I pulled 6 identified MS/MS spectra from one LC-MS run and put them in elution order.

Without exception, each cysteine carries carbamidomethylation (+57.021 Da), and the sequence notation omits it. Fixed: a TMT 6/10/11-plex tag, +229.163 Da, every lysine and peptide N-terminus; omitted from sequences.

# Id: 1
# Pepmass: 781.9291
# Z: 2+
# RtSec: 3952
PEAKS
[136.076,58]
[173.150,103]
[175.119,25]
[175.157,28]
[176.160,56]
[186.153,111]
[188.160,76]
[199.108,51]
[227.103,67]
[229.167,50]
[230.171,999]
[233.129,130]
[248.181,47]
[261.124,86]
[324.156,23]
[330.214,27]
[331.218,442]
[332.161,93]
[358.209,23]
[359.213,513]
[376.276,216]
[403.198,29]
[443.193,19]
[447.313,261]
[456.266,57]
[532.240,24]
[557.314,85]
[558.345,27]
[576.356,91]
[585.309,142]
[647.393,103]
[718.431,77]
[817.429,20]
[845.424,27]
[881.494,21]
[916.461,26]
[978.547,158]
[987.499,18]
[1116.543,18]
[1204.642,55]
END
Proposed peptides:
  EPEPYAAEAK: near certain
Interpreted peaks: 136.076 -> imm(Y), 199.108 -> int PE-CO, 227.103 -> int PE, 230.171 -> tag ion, 233.129 -> int PY-CO, 261.124 -> int PY, 324.156 -> int PEP, 331.218 -> a1+, 332.161 -> int PYA, 359.213 -> b1+, 376.276 -> y1+, 403.198 -> int PYAA, 447.313 -> y2+, 456.266 -> b2+, 532.240 -> int PYAAE, 557.314 -> a3+, 558.345 -> y3-H2O+, 576.356 -> y3+, 585.309 -> b3+, 647.393 -> y4+, 718.431 -> y5+, 817.429 -> a5+, 845.424 -> b5+, 881.494 -> y6+, 916.461 -> b6+, 978.547 -> y7+, 987.499 -> b7+, 1116.543 -> b8+, 1204.642 -> y9+

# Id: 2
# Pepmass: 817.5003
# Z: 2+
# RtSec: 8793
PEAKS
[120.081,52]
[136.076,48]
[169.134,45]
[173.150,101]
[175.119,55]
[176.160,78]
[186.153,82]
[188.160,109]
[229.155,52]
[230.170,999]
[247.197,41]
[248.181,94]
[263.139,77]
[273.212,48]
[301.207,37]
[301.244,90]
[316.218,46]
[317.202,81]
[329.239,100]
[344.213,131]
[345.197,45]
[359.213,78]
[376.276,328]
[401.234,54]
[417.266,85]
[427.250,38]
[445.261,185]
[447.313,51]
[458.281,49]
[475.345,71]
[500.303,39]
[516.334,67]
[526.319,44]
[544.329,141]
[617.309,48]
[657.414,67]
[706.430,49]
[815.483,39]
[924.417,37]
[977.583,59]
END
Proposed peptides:
  NTVLGTLGSSVK: near certain
Interpreted peaks: 230.170 -> tag ion, 316.218 -> a1+, 344.213 -> b1+, 376.276 -> y1+, 417.266 -> a2+, 427.250 -> b2-H2O+, 445.261 -> b2+, 475.345 -> y2+, 516.334 -> a3+, 526.319 -> b3-H2O+, 544.329 -> b3+, 657.414 -> b4+, 706.430 -> y5+, 815.483 -> b6+, 977.583 -> y8+

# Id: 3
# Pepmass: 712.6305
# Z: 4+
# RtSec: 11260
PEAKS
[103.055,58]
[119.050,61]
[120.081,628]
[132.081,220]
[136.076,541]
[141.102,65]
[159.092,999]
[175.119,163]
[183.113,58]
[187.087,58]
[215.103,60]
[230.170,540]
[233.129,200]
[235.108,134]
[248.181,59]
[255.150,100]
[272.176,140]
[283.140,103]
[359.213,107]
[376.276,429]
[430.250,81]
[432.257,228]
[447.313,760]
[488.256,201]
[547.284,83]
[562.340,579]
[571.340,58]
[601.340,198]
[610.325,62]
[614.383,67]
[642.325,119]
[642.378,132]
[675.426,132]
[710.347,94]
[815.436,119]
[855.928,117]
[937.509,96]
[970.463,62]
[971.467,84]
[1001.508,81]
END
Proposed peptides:
  YM(+15.99)NLPHPGQVQAEYLWIDAK: very likely
Interpreted peaks: 136.076 -> imm(Y), 159.092 -> imm(W), 230.170 -> tag ion, 283.140 -> int PGQ, 376.276 -> y1+, 447.313 -> y2+, 562.340 -> y3+, 642.325 -> b9++, 675.426 -> y4+, 855.928 -> b13++, 937.509 -> b6-CH4SO+, 1001.508 -> b6+

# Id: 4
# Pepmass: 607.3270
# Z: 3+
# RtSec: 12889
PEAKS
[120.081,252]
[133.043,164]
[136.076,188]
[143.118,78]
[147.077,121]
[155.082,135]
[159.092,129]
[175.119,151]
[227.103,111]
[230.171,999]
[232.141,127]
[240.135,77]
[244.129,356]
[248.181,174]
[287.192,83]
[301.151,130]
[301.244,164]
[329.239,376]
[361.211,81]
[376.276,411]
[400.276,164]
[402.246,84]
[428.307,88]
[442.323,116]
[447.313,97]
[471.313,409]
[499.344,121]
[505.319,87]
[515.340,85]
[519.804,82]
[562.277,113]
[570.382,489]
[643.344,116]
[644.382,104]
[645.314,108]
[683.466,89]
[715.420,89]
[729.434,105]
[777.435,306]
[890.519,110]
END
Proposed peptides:
  GIAVIADEIM(+15.99)CGLGR: near certain
Interpreted peaks: 133.043 -> imm(C(cam)), 175.119 -> y1+, 230.171 -> tag ion, 232.141 -> y2+, 287.192 -> b1+, 400.276 -> b2+, 402.246 -> y4+, 471.313 -> b3+, 562.277 -> y5+, 570.382 -> b4+, 645.314 -> y6-CH4SO+, 683.466 -> b5+

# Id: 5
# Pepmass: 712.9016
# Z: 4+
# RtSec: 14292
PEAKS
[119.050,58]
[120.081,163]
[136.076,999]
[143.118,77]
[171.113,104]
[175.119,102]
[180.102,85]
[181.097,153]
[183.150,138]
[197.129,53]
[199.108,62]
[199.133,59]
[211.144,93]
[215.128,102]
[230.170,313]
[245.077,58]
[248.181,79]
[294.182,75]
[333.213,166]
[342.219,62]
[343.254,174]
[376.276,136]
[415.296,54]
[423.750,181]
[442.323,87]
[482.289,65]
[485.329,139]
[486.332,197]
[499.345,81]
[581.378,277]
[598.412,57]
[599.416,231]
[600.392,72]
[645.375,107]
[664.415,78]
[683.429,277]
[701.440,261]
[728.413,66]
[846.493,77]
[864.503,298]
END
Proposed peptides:
  LVGTTYVAAVDEPTLALIM(+15.99)PILM(+15.99)R: very likely
Interpreted peaks: 136.076 -> imm(Y), 143.118 -> int VA-CO, 171.113 -> int VA, 175.119 -> y1+, 181.097 -> int PT-H2O, 183.150 -> int PI-CO, 199.108 -> int PT, 211.144 -> int PI, 230.170 -> tag ion, 245.077 -> int DE, 343.254 -> b1+, 442.323 -> b2+, 499.345 -> b3+, 581.378 -> y5-CH4SO+, 600.392 -> b4+, 645.375 -> y5+, 683.429 -> b5-H2O+, 701.440 -> b5+, 728.413 -> y6-CH4SO+, 846.493 -> b6-H2O+, 864.503 -> b6+

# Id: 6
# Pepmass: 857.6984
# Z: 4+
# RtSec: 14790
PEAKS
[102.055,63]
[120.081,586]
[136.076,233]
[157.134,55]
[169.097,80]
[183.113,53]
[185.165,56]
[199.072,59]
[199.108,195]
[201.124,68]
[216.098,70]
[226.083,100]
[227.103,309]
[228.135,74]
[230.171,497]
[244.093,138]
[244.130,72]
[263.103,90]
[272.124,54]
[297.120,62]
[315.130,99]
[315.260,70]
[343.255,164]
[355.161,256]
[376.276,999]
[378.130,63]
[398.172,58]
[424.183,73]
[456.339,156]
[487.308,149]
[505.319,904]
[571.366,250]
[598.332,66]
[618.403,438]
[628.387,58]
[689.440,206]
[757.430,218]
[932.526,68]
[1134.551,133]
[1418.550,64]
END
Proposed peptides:
  LLDGEFDDLPEQSFYLVGDINEAIEK: very likely
Interpreted peaks: 102.055 -> imm(E), 120.081 -> imm(F), 136.076 -> imm(Y), 199.108 -> int PE-CO, 216.098 -> int QS, 226.083 -> int NE-H2O, 227.103 -> int PE, 228.135 -> int IN, 230.171 -> tag ion, 244.093 -> int NE, 263.103 -> int FD, 272.124 -> int VGD, 297.120 -> int NEA-H2O, 315.130 -> int NEA, 315.260 -> a1+, 343.255 -> b1+, 355.161 -> int PEQ, 376.276 -> y1+, 378.130 -> int FDD, 398.172 -> int SFY, 456.339 -> b2+, 487.308 -> y2-H2O+, 505.319 -> y2+, 571.366 -> b3+, 618.403 -> y3+, 628.387 -> b4+, 689.440 -> y4+, 757.430 -> b5+, 932.526 -> y6+, 1134.551 -> b8+

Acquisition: Organism: Emiliania huxleyi. Quantitative TMT proteomics of whole-cell Emiliania huxleyi proteome over a 24 hour light/dark cycle, and comparing calcifying C-cells with non-calcifying N-cells. The design samples time points across the diel cycle. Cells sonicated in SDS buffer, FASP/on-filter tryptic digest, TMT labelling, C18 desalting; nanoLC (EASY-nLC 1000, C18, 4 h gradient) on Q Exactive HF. Proteins were digested with trypsin. These are HCD spectra acquired on Q Exactive HF.